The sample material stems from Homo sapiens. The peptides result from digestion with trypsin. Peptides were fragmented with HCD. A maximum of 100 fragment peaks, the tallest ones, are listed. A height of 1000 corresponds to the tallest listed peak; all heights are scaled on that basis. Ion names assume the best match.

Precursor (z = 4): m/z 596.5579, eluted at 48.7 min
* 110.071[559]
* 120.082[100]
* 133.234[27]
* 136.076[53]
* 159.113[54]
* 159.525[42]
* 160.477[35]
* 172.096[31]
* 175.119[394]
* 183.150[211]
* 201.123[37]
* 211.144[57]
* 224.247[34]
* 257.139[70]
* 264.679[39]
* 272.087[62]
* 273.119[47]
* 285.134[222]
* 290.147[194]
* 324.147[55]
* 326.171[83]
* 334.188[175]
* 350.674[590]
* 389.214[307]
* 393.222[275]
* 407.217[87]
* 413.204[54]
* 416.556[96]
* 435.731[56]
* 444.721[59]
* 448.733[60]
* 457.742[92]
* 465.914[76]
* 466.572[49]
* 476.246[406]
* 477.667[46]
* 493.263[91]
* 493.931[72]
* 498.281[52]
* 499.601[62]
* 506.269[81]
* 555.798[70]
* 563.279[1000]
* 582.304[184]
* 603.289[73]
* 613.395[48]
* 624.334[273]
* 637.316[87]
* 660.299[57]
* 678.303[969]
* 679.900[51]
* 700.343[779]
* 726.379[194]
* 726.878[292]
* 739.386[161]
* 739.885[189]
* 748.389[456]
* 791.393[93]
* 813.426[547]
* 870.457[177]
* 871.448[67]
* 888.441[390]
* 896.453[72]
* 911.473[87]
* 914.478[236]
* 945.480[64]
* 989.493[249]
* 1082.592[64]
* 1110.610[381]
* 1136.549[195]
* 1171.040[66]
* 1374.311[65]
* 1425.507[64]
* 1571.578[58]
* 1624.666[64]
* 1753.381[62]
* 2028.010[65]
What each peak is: 563.28: y(5) | 678.30: y(6) | 700.34: b(6) | 350.67: b(6)^2 | 110.07: immonium H | 813.43: b(7) | 748.39: b(13)^2 | 476.25: y(4) | 175.12: y(1) | 888.44: y(8) | 1110.61: b(10) | 389.21: y(3) | 624.33: b(11)^2 | 989.49: y(9) | 914.48: b(8) | 285.13: internal HF | 183.15: a(2) | 1136.55: y(10) | 290.15: y(2) | 739.89: b(13)-NH3^2 | 582.30: internal PVHFT | 334.19: internal PVH | 739.39: b(13)-H2O^2 | 120.08: immonium F | 416.56: b(11)^3 | 791.39: y(7) | 457.74: b(8)^2 | 637.32: y(11)^2 | 407.22: b(7)^2 | 326.17: internal PLD | 506.27: b(9)^2 | 896.45: b(8)-H2O | 555.80: b(10)^2 | 257.14: internal HF-CO | 945.48: b(17)-H2O^2 | 448.73: b(8)-H2O^2 | 444.72: y(8)^2 | 660.30: y(6)-H2O | 211.14: b(2) | 413.20: internal PLDS | 498.28: b(4) | 273.12: y(2)-NH3
Rank 1: PLRMSDLTPVHFTPLDSSVDR - 99%
Error: +1.0 ppm
Backbone bonds with an ion: 17 of 20
Protein: Nitric oxide synthase-interacting protein (NOSIP, Q9Y314)
Taxon: Homo sapiens